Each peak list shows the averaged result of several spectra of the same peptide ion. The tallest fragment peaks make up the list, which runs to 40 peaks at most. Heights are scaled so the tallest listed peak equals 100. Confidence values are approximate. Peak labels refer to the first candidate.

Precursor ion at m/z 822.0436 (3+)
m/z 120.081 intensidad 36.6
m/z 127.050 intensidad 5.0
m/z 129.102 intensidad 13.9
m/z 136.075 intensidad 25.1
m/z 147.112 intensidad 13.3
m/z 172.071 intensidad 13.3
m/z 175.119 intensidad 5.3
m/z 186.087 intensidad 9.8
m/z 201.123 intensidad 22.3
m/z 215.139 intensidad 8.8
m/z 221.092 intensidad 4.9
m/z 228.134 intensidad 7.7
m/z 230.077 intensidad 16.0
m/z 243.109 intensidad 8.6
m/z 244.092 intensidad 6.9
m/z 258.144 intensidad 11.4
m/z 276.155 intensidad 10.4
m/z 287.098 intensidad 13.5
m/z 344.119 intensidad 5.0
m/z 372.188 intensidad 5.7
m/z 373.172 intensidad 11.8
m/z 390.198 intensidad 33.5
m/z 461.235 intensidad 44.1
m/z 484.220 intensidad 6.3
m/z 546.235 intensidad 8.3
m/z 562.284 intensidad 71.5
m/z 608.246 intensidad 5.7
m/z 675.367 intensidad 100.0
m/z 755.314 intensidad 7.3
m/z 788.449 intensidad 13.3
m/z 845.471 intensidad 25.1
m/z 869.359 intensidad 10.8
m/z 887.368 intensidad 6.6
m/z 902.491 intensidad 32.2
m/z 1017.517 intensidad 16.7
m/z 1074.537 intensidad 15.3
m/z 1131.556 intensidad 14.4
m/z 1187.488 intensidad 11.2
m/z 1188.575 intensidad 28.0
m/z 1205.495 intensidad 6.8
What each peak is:
- 120.081: imm. F
- 129.102: y1-H2O
- 136.075: imm. Y
- 147.112: y1
- 172.071: internal GGG
- 186.087: internal AN
- 215.139: internal LT
- 221.092: b2
- 228.134: internal GGI
- 230.077: internal GGD
- 243.109: internal GGGA
- 244.092: internal NE
- 258.144: y2-H2O
- 276.155: y2
- 287.098: internal GGGD
- 372.188: y3-H2O
- 373.172: y3-NH3
- 390.198: y3
- 461.235: y4
- 562.284: y5
- 608.246: b7-H2O
- 675.367: y6
- 755.314: b8-H2O
- 788.449: y7
- 845.471: y8
- 869.359: b10-H2O
- 887.368: b10
- 902.491: y9
- 1017.517: y10
- 1074.537: y11
- 1131.556: y12
- 1187.488: b14-H2O
- 1188.575: y13
- 1205.495: b14
Likeliest peptide: YGSGFGGFGGFGGGAGGGDGGILTANEK 99%
PTMs: none; Share of listed intensity explained: 93%; From protein: Keratin, type I cytoskeletal 9 (KRT9, P35527); Residues the ladder does not order: Y1-G2, S3-G10, F11-G14

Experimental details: Derived from Homo sapiens. The data were collected using HCD fragmentation.